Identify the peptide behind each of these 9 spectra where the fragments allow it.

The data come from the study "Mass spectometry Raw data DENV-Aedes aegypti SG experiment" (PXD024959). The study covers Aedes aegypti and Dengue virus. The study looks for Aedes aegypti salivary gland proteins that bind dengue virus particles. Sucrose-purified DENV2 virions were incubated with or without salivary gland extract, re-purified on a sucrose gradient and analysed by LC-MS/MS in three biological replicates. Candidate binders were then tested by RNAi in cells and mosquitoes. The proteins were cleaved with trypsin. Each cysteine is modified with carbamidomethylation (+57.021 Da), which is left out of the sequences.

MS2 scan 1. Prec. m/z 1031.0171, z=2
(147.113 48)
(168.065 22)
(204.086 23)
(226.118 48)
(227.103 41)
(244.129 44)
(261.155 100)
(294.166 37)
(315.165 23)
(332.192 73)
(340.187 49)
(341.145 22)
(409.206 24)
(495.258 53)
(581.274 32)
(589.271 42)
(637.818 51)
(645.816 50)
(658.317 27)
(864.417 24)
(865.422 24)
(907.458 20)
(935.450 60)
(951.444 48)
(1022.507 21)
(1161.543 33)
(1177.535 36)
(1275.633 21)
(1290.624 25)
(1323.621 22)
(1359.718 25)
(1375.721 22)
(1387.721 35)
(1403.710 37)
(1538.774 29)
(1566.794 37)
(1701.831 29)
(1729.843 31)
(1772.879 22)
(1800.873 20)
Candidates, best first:
- RHPYFYAP[Oxidation]ELLYYANK: fair
Identified fragments: 147.113 y1; 261.155 y2; 332.192 y3; 495.258 y4; 658.317 y5; 294.166 b2; 864.417 b6; 935.450 b7; 1177.535 b9; 589.271 b9^2+; 1290.624 b10; 645.816 b10^2+; 1403.710 b11; 1729.843 b13; 865.422 b13^2+; 1800.873 b14; 244.129 y2-NH3; 315.165 y3-NH3; 907.458 a7; 1375.721 a11; 1701.831 a13; 1772.879 a14; 1022.507 precursor-NH3^2+

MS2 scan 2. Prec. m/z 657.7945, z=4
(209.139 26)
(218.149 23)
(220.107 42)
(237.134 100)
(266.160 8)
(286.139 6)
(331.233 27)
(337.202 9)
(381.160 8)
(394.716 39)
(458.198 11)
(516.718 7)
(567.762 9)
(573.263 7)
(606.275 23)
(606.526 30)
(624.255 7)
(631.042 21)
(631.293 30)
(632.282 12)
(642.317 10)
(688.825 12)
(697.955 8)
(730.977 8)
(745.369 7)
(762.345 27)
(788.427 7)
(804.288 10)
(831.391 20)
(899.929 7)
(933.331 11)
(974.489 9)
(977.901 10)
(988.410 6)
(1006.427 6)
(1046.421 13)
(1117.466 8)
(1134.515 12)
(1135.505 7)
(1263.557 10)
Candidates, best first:
- VHKECCH[Oxidation]GDLLECADDRADLAK: fair
Identified fragments: 218.149 y2; 331.233 y3; 337.202 y6^2+; 788.427 y7; 394.716 y7^2+; 974.489 y9; 1134.515 y10; 567.762 y10^2+; 1263.557 y11; 632.282 y11^2+; 688.825 y12^2+; 745.369 y13^2+; 831.391 y15^2+; 237.134 b2; 209.139 a2; 266.160 int HK; 286.139 int GDL; 458.198 int ADDR

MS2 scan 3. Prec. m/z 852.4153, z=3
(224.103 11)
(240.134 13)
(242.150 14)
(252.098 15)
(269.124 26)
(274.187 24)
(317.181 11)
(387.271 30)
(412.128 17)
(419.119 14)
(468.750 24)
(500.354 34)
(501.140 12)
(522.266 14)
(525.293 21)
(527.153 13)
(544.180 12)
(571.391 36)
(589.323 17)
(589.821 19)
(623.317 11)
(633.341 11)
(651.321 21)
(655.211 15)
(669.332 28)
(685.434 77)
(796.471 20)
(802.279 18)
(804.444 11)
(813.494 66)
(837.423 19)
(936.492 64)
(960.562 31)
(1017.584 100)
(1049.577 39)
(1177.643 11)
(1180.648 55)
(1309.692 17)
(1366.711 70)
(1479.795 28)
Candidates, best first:
- [Delta:H(2)C(2)]-QNCDQFEKLGEYGFQNALIVR: tentative
Identified fragments: 274.187 y2; 387.271 y3; 500.354 y4; 571.391 y5; 685.434 y6; 813.494 y7; 960.562 y8; 1017.584 y9; 1180.648 y10; 1309.692 y11; 1366.711 y12; 1479.795 y13; 804.444 y14^2+; 269.124 b2; 544.180 b4; 796.471 y7-NH3; 252.098 b2-NH3; 412.128 b3-NH3; 527.153 b4-NH3; 655.211 b5-NH3; 802.279 b6-NH3

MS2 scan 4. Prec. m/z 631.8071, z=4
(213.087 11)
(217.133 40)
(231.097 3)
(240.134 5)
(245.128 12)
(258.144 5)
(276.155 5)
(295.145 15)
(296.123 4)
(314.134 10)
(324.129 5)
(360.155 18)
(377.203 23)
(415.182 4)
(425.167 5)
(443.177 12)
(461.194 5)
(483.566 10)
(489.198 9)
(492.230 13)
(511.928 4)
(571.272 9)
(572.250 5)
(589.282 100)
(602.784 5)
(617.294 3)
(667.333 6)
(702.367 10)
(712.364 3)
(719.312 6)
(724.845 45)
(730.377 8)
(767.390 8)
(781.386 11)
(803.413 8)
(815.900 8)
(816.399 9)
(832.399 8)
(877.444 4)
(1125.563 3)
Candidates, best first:
- [Delta:H(2)C(2)]-AFDEKLFTFHADICTLPDTEK: good
Identified fragments: 276.155 y2; 377.203 y3; 492.230 y4; 589.282 y5; 295.145 y5^2+; 702.367 y6; 803.413 y7; 245.128 b2; 360.155 b3; 489.198 b4; 617.294 b5; 730.377 b6; 877.444 b7; 1125.563 b9; 667.333 b11^2+; 724.845 b12^2+; 483.566 b12^3+; 781.386 b13^2+; 258.144 y2-H2O; 571.272 y5-H2O; 572.250 y5-NH3; 712.364 b6-H2O; 217.133 a2; 213.087 int PD; 231.097 int TE; 296.123 int PDT-H2O; 314.134 int PDT; 324.129 int HAD; 443.177 int PDTE

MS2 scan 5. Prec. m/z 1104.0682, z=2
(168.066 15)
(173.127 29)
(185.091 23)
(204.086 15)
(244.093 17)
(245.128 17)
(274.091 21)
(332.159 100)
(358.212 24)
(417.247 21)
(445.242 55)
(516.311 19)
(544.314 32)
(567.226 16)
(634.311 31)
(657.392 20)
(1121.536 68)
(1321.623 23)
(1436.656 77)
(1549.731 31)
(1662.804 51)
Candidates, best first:
- SPFIVLLDEATSALDTQTER isolated at M+1: good
Identified fragments: 634.311 y5; 1121.536 y10; 1321.623 y12; 1436.656 y13; 1549.731 y14; 1662.804 y15; 185.091 b2; 332.159 b3; 445.242 b4; 544.314 b5; 657.392 b6; 417.247 a4; 245.128 int PF; 358.212 int PFI

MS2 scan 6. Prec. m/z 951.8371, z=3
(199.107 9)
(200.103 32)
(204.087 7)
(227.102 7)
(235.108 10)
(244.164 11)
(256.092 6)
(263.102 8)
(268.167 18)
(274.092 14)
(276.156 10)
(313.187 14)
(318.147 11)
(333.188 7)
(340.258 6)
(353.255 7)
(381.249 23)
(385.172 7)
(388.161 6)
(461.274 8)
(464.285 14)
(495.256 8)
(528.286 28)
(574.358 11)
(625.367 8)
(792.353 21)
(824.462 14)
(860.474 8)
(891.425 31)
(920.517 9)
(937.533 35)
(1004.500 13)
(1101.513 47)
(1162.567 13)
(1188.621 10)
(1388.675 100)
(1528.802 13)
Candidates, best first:
- AQLQIGNVLPIGLM[Oxidation]PEGTIVCNLEEK isolated at M+1: fair
- AQLQIGNVLP[Oxidation]IGLMPEGTIVCNLEEK isolated at M+1: speculative
Too few site-determining ions to place the modification firmly.
Identified fragments for the first candidate: 276.156 y2; 792.353 y6; 891.425 y7; 1004.500 y8; 1162.567 y10; 1388.675 y12; 200.103 b2; 313.187 b3; 824.462 b8; 937.533 b9; 920.517 b9-NH3; 199.107 int PE-CO; 227.102 int PE; 268.167 int PIG; 318.147 int GLM[Oxidation]; 381.249 int LPIG; 385.172 int PEGT; 388.161 int CNL; 528.286 int PIGLM[Oxidation]

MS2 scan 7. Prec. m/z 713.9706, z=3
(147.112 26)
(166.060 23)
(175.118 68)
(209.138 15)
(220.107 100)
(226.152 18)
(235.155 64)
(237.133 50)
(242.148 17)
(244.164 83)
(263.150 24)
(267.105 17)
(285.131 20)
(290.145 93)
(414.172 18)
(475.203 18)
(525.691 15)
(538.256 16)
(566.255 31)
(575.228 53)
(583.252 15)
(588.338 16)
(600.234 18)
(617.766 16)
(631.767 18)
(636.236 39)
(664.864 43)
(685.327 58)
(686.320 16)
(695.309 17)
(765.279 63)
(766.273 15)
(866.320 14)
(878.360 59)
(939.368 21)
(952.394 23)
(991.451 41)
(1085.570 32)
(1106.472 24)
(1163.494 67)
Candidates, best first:
- [Delta:H(2)C(2)]-VHKECCHGDLLECADDR: speculative
Identified fragments: 175.118 y1; 290.145 y2; 636.236 y5; 765.279 y6; 878.360 y7; 991.451 y8; 1106.472 y9; 1163.494 y10; 263.150 b2; 575.228 b9^2+; 631.767 b10^2+; 866.320 y14-H2O^2+; 235.155 a2

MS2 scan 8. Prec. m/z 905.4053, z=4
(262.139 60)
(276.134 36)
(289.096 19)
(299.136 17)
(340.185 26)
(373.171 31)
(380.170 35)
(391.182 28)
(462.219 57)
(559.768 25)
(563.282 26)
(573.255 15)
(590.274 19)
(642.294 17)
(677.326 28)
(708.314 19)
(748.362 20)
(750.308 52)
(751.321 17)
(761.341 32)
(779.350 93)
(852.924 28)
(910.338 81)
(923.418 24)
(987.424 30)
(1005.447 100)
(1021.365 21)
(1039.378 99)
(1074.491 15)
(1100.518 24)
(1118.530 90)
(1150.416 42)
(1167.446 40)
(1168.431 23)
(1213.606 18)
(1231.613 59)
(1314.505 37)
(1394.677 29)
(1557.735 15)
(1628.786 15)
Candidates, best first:
- HPYFYAPELLYYANKYN[Deamidated]GVFQECCQAEDK: fair
- HPYFYAPELLYYAN[Deamidated]KYNGVFQECCQAEDK: speculative
Too few site-determining ions to place the modification firmly.
Identified fragments for the first candidate: 262.139 y2; 391.182 y3; 462.219 y4; 590.274 y5; 750.308 y6; 910.338 y7; 1039.378 y8; 1167.446 y9; 1314.505 y10; 708.314 b5; 779.350 b6; 1005.447 b8; 1118.530 b9; 559.768 b9^2+; 1231.613 b10; 1394.677 b11; 1557.735 b12; 1628.786 b13; 373.171 y3-H2O; 573.255 y5-NH3; 1021.365 y8-H2O; 1150.416 y9-NH3; 380.170 b3-H2O; 761.341 b6-H2O; 1100.518 b9-H2O; 1213.606 b10-H2O; 276.134 int FQ; 289.096 int CQ; 340.185 int PEL; 642.294 int PYFYA

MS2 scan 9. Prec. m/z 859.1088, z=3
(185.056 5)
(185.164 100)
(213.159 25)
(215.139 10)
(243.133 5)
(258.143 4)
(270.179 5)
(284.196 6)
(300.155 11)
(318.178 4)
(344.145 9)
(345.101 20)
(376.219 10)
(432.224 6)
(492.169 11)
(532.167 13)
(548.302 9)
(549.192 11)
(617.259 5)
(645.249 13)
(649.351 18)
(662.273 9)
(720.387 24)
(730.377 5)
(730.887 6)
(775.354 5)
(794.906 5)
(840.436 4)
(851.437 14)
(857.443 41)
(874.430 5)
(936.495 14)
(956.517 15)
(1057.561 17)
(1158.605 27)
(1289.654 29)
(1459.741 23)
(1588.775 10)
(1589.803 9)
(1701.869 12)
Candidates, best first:
- VIN[Deamidated]DNFGILEGLMTTVHATTATQK: tentative
- VINDN[Deamidated]FGILEGLMTTVHATTATQK: tentative
Identified fragments for the first candidate: 376.219 y3; 548.302 y5; 649.351 y6; 720.387 y7; 857.443 y8; 956.517 y9; 1057.561 y10; 1158.605 y11; 1289.654 y12; 1459.741 y14; 730.377 y14^2+; 1588.775 y15; 794.906 y15^2+; 1701.869 y16; 851.437 y16^2+; 936.495 y18^2+; 213.159 b2; 874.430 b8; 258.143 y2-NH3; 185.164 a2; 215.139 int LE-CO; 243.133 int LE; 284.196 int GIL; 300.155 int LEG; 318.178 int FGI; 344.145 int IN[Deamidated]D; 345.101 int N[Deamidated]DN; 432.224 int NFGI; 492.169 int N[Deamidated]DNF